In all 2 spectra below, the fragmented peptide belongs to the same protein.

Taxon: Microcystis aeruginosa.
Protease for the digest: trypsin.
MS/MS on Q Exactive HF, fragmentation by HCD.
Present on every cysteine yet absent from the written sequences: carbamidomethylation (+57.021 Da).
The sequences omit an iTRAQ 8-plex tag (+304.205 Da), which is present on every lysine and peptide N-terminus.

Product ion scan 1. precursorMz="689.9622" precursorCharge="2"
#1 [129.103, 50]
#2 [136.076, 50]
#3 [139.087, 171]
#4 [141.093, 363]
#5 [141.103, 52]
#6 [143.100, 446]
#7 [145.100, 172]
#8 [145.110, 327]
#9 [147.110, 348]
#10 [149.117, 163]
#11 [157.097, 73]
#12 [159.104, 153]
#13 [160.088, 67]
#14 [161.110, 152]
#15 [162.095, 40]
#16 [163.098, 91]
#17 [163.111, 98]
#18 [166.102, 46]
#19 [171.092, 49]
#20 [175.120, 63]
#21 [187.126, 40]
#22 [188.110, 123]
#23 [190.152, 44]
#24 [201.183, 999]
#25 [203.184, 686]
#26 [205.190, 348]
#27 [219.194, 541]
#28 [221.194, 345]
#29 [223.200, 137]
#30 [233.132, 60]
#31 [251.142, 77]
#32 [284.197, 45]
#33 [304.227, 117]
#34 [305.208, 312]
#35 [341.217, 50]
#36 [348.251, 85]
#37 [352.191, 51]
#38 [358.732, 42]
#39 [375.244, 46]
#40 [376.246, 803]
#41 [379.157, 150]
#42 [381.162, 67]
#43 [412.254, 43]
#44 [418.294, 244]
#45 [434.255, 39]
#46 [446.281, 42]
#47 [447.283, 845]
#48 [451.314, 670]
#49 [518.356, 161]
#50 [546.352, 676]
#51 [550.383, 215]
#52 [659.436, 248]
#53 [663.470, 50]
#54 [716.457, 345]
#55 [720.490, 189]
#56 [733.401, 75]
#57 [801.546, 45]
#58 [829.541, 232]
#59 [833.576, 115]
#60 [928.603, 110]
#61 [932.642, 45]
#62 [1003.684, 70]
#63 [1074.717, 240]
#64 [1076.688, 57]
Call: AAVIGLVK
Confidence in the match: 0.99
Peak labels:
#1 [129.103, 50] n/a
#2 [136.076, 50] n/a
#3 [139.087, 171] n/a
#4 [141.093, 363] n/a
#5 [141.103, 52] n/a
#6 [143.100, 446] n/a
#7 [145.100, 172] n/a
#8 [145.110, 327] n/a
#9 [147.110, 348] n/a
#10 [149.117, 163] n/a
#11 [157.097, 73] n/a
#12 [159.104, 153] n/a
#13 [160.088, 67] n/a
#14 [161.110, 152] n/a
#15 [162.095, 40] n/a
#16 [163.098, 91] n/a
#17 [163.111, 98] n/a
#18 [166.102, 46] n/a
#19 [171.092, 49] n/a
#20 [175.120, 63] n/a
#21 [187.126, 40] n/a
#22 [188.110, 123] n/a
#23 [190.152, 44] n/a
#24 [201.183, 999] n/a
#25 [203.184, 686] n/a
#26 [205.190, 348] n/a
#27 [219.194, 541] n/a
#28 [221.194, 345] n/a
#29 [223.200, 137] n/a
#30 [233.132, 60] n/a
#31 [251.142, 77] n/a
#32 [284.197, 45] AVI internal
#33 [304.227, 117] n/a
#34 [305.208, 312] whole tag
#35 [341.217, 50] AVIG internal
#36 [348.251, 85] a1
#37 [352.191, 51] n/a
#38 [358.732, 42] n/a
#39 [375.244, 46] n/a
#40 [376.246, 803] b1
#41 [379.157, 150] n/a
#42 [381.162, 67] n/a
#43 [412.254, 43] n/a
#44 [418.294, 244] n/a
#45 [434.255, 39] n/a
#46 [446.281, 42] n/a
#47 [447.283, 845] b2
#48 [451.314, 670] y1
#49 [518.356, 161] a3
#50 [546.352, 676] b3
#51 [550.383, 215] y2
#52 [659.436, 248] b4
#53 [663.470, 50] y3
#54 [716.457, 345] b5
#55 [720.490, 189] y4
#56 [733.401, 75] n/a
#57 [801.546, 45] a6
#58 [829.541, 232] b6
#59 [833.576, 115] y5
#60 [928.603, 110] b7
#61 [932.642, 45] y6
#62 [1003.684, 70] y7
#63 [1074.717, 240] n/a
#64 [1076.688, 57] n/a

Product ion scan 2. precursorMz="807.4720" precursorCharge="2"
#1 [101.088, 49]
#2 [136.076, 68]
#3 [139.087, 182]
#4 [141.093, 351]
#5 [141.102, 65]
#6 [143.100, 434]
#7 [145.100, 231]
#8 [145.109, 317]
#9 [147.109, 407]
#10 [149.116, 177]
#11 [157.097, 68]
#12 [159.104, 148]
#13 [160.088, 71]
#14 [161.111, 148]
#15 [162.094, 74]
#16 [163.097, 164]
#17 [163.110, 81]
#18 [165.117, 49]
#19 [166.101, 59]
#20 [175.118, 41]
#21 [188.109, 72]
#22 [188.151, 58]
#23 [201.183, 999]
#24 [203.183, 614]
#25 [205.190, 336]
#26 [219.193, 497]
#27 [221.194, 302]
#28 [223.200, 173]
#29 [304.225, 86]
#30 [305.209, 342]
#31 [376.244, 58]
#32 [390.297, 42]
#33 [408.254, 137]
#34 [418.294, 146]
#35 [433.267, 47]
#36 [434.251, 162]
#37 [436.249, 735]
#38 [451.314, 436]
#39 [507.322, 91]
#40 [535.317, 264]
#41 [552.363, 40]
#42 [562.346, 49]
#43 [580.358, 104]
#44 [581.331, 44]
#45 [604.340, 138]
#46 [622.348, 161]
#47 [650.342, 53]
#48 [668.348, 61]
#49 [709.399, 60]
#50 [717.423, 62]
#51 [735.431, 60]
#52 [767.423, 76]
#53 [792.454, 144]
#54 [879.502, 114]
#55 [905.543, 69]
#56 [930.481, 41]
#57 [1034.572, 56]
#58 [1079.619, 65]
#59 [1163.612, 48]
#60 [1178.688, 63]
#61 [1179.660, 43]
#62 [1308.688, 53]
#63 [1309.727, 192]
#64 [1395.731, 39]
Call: MVSLGLEEK
Confidence in the match: 0.99
Peak labels:
#1 [101.088, 49] n/a
#2 [136.076, 68] n/a
#3 [139.087, 182] n/a
#4 [141.093, 351] n/a
#5 [141.102, 65] n/a
#6 [143.100, 434] n/a
#7 [145.100, 231] n/a
#8 [145.109, 317] n/a
#9 [147.109, 407] n/a
#10 [149.116, 177] n/a
#11 [157.097, 68] n/a
#12 [159.104, 148] n/a
#13 [160.088, 71] n/a
#14 [161.111, 148] n/a
#15 [162.094, 74] n/a
#16 [163.097, 164] n/a
#17 [163.110, 81] n/a
#18 [165.117, 49] n/a
#19 [166.101, 59] n/a
#20 [175.118, 41] n/a
#21 [188.109, 72] n/a
#22 [188.151, 58] n/a
#23 [201.183, 999] n/a
#24 [203.183, 614] n/a
#25 [205.190, 336] n/a
#26 [219.193, 497] n/a
#27 [221.194, 302] n/a
#28 [223.200, 173] n/a
#29 [304.225, 86] n/a
#30 [305.209, 342] whole tag
#31 [376.244, 58] n/a
#32 [390.297, 42] n/a
#33 [408.254, 137] a1
#34 [418.294, 146] n/a
#35 [433.267, 47] n/a
#36 [434.251, 162] n/a
#37 [436.249, 735] b1
#38 [451.314, 436] y1
#39 [507.322, 91] a2
#40 [535.317, 264] b2
#41 [552.363, 40] n/a
#42 [562.346, 49] y2-H2O
#43 [580.358, 104] y2
#44 [581.331, 44] y8-NH3²⁺
#45 [604.340, 138] b3-H2O
#46 [622.348, 161] b3
#47 [650.342, 53] n/a
#48 [668.348, 61] n/a
#49 [709.399, 60] y3
#50 [717.423, 62] b4-H2O
#51 [735.431, 60] b4
#52 [767.423, 76] n/a
#53 [792.454, 144] b5
#54 [879.502, 114] y5
#55 [905.543, 69] b6
#56 [930.481, 41] n/a
#57 [1034.572, 56] b7
#58 [1079.619, 65] y7
#59 [1163.612, 48] b8
#60 [1178.688, 63] y8
#61 [1179.660, 43] n/a
#62 [1308.688, 53] n/a
#63 [1309.727, 192] n/a
#64 [1395.731, 39] n/a

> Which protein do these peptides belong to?
PHA-specific acetoacetyl-CoA reductase (phaB, B0JWU0).

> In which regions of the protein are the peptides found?
MVSLGLEEK (1-9), AAVIGLVK (150-157).

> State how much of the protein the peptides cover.
7% (17 of 238 residues).